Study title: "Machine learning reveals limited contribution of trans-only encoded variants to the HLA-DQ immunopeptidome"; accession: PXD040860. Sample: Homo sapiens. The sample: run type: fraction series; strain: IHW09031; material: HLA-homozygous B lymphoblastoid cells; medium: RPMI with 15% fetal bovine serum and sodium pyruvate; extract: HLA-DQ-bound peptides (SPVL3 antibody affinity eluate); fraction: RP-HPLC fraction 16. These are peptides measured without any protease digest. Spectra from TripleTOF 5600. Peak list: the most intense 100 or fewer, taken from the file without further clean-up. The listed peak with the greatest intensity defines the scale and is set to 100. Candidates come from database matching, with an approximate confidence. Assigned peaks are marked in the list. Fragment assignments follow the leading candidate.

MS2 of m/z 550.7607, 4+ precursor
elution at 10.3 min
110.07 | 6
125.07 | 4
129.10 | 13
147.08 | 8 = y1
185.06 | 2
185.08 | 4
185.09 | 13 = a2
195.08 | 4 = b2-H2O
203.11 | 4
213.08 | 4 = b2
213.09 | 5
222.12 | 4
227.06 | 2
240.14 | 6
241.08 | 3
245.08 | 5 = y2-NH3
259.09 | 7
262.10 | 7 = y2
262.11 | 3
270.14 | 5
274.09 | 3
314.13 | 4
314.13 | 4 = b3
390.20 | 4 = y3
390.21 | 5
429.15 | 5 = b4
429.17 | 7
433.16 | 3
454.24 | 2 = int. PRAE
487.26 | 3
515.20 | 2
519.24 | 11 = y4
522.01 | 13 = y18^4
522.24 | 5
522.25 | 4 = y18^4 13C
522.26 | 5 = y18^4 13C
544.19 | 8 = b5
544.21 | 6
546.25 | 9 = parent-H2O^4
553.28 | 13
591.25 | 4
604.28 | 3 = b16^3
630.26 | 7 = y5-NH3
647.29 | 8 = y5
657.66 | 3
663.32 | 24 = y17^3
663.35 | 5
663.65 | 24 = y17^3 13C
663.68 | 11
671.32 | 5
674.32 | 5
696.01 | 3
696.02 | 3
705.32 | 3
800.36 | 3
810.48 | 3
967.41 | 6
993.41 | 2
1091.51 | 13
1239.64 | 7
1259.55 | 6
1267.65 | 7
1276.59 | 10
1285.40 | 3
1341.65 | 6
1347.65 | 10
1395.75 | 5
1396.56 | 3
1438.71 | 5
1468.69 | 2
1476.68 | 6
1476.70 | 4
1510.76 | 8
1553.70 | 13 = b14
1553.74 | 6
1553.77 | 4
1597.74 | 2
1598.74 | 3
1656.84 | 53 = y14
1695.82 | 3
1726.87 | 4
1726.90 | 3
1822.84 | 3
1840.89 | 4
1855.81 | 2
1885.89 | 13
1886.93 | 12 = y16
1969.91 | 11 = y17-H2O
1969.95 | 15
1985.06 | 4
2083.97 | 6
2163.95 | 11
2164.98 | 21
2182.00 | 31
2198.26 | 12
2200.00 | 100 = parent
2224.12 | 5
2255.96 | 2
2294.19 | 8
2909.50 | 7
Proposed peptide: DPTDDSRLPRAEAEQEKDQ
Confidence: 99%
Mods: none | Calculated monoisotopic mass: 2199.0040 Da | Intensity explained: 45% | Cleavages seen: 10 of 18 | Source protein: Optineurin (OPTN, Q96CV9) | Residues: 124-142 | Species: Homo sapiens | Residues the ladder does not order: S6-E14